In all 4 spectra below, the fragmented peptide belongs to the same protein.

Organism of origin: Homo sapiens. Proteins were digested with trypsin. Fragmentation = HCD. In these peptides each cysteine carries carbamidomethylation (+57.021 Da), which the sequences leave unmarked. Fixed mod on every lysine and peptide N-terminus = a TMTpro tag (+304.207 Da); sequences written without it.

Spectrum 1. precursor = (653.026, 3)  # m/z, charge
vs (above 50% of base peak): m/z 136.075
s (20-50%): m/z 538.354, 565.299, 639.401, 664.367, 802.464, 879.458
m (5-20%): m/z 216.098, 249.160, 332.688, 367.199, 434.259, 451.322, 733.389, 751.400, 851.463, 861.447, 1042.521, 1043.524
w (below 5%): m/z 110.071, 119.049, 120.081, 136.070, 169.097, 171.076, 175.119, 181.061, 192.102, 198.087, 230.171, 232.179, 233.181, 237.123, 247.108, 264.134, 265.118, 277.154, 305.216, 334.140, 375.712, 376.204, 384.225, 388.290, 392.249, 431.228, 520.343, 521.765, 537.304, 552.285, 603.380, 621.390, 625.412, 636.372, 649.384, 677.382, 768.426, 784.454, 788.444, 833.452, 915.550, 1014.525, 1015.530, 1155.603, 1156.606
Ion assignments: 451.322 y1 +K, 538.354 y2 +S, 639.401 y3 +T, 802.464 y4 +Y, 915.550 y5 +L, 434.259 b1 +E, 565.299 b2 +M, 664.367 b3 +V, 751.400 b4 +S, 879.458 b5 +Q, 1042.521 b6 +Y, 1155.603 b7 +L, 520.343 y2-H2O, 621.390 y3-H2O, 784.454 y4-H2O, 733.389 b4-H2O, 861.447 b5-H2O, 537.304 a2, 636.372 a3, 851.463 a5, 1014.525 a6, 198.087 internal-SQ-H2O, 216.098 internal-SQ, 237.123 internal-YT-CO, 247.108 internal-YT-H2O, 249.160 internal-YL-CO, 265.118 internal-YT, 277.154 internal-YL, 136.075 immonium Y, 305.216 tag ion, 1015.530 a6+i, 1043.524 b6+i, 1156.606 b7+i
What it could be: {"EMVSQYLYTSK": "99%"}

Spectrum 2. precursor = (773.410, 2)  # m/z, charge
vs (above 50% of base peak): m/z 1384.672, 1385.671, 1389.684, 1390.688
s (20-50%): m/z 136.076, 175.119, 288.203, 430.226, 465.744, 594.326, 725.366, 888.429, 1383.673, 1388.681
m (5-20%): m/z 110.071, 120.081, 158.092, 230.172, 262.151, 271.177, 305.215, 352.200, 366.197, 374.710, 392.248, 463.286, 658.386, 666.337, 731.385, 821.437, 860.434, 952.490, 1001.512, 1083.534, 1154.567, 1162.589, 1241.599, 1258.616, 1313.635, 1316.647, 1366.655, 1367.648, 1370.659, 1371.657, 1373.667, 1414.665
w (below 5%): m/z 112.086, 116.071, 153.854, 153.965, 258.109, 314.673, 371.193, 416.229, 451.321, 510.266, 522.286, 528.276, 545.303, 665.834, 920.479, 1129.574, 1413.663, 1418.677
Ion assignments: 175.119 y1 +R, 288.203 y2 +L, 545.303 y4 +QE, 658.386 y5 +I, 952.490 y7 +MY, 1083.534 y8 +M, 1154.567 y9 +A, 392.248 b1 +S, 463.286 b2 +A, 594.326 b3 +M, 725.366 b4 +M, 888.429 b5 +Y, 1001.512 b6 +I, 1129.574 b7 +Q, 1258.616 b8 +E, 158.092 y1-NH3, 271.177 y2-NH3, 528.276 y4-NH3, 1241.599 b8-NH3, 860.434 a5, 371.193 internal-IQE, 112.086 immonium R-NH3, 136.076 immonium Y, 305.215 tag ion
What it could be: {"SAMMYIQELR": "99%"}

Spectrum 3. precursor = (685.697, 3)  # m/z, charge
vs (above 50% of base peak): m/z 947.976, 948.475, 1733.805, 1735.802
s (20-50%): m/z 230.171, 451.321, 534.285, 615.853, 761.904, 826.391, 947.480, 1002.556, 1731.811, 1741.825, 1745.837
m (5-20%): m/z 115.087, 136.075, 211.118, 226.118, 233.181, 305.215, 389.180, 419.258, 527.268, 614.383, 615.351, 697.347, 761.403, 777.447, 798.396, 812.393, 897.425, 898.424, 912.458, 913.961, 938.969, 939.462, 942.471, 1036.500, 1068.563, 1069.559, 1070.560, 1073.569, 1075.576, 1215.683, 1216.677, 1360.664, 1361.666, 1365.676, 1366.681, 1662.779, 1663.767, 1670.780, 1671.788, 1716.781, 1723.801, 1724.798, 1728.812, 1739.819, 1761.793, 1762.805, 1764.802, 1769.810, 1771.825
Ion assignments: 451.321 y1 +K, 614.383 y2 +Y, 777.447 y3 +Y, 1002.556 y5 +PQ, 615.351 y7(2+) +AR, 761.403 y9(2+) +YE, 419.258 b1 +N, 534.285 b2 +D, 697.347 b3 +Y, 826.391 b4 +E, 897.425 b5 +A, 527.268 b6(2+) +R, 1036.500 b6-NH3, 798.396 a4, 389.180 internal-PQY, 136.075 immonium Y, 305.215 tag ion, 898.424 b5+i
What it could be: {"NDYEARPQYYK": "99%"}

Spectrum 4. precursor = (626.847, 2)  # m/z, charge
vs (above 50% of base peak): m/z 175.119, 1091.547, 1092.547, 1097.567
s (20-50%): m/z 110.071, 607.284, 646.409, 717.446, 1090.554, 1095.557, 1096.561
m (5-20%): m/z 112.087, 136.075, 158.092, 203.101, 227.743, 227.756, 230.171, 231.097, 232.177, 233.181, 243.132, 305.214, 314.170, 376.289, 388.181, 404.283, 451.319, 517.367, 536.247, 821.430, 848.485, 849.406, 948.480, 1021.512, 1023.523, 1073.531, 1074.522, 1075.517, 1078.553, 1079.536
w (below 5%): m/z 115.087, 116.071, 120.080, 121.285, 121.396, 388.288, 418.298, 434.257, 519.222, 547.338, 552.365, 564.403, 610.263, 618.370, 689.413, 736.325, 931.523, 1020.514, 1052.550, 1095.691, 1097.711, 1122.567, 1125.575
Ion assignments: 175.119 y1 +R, 536.247 y4 +MTE, 607.284 y5 +A, 736.325 y6 +E, 849.406 y7 +L, 404.283 b1 +V, 517.367 b2 +L, 646.409 b3 +E, 717.446 b4 +A, 848.485 b5 +M, 158.092 y1-NH3, 388.181 y3-NH3, 519.222 y4-NH3, 931.523 b6-H2O, 376.289 a1, 314.170 internal-LEA, 112.087 immonium R-NH3, 305.214 tag ion
What it could be: {"VLEAMTER": "99%"}

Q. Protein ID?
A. Protein diaphanous homolog 1 (DIAPH1, O60610).

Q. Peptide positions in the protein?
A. EMVSQYLYTSK (123-133), SAMMYIQELR (144-153), VLEAMTER (279-286), NDYEARPQYYK (422-432).

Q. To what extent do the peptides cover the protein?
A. The peptides cover 40 of the 1272 residues, i.e. 3%.